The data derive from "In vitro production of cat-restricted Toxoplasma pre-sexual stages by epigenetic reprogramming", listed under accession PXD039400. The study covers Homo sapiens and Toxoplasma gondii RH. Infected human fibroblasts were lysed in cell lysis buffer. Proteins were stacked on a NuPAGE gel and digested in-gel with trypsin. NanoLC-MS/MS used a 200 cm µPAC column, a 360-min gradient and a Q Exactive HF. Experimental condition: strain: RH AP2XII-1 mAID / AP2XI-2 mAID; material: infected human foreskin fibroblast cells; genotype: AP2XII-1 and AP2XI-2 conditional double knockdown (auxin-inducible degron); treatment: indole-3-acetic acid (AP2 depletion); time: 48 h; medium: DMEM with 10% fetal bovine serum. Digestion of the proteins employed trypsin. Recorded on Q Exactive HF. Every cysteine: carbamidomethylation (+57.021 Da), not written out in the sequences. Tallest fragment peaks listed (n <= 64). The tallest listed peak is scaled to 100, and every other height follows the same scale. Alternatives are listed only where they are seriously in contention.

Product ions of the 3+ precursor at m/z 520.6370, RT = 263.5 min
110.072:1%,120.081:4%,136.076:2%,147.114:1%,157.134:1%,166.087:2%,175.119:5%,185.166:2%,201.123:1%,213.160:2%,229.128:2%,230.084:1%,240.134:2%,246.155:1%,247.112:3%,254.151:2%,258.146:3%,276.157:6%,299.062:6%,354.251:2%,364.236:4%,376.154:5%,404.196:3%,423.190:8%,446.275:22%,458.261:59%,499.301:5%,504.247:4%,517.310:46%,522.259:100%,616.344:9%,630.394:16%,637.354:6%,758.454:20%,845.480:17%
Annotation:
175.119: y1 +R
246.155: y2 +A
446.275: y4 +SL
517.310: y5 +A
630.394: y6 +L
758.454: y8 +GA
845.480: y9 +S
213.160: b2 +VL
616.344: b5 +FQQ
229.128: y2-17
499.301: y5-18
185.166: a2
201.123: int. SL
404.196: int. FQQ
120.081: imm. F
Plausible peptides:
#1 VLFQQVSGALASLAR | confident
Calculated monoisotopic mass: 1558.8831 Da; Backbone bonds with an ion: 9 of 14; Order not fixed by the main ion series: V1-L2, F3-Q5, G8-A9, S12-L13